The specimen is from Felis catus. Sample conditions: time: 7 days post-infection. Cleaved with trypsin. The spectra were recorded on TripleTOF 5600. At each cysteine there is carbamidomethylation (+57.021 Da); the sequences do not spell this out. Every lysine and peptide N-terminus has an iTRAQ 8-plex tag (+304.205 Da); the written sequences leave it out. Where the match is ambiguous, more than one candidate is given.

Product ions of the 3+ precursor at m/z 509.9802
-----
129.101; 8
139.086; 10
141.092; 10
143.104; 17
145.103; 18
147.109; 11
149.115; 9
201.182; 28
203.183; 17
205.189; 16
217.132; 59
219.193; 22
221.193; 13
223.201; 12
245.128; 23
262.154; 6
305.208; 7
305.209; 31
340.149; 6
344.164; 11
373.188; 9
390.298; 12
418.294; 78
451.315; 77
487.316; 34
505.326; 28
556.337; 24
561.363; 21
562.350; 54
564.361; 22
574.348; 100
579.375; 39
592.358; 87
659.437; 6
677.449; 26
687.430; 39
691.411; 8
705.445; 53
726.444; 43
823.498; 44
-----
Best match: LSSLPFQK (99%)
Chemical formula: C57[13C]14H118N16[15N]2O18 | Calculated mass: 1526.9282 Da | Mass error: -6.2 ppm | Share of listed intensity explained: 77% | Backbone bonds with an ion: 7 of 7 | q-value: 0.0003 | Protein's organism: Felis catus | Residues the ladder does not order: none
Ion assignments: 217.132 is internal-PF-CO | 245.128 is internal-PF | 305.209 is tag ion | 373.188 is internal-PFQ | 390.298 is a1 | 418.294 is b1 | 451.315 is y1 | 487.316 is b2-H2O | 505.326 is b2 | 561.363 is y2-H2O | 562.350 is y2-NH3 | 564.361 is a3 | 574.348 is b3-H2O | 579.375 is y2 | 592.358 is b3 | 677.449 is a4 | 687.430 is b4-H2O | 705.445 is b4 | 726.444 is y3 | 823.498 is y4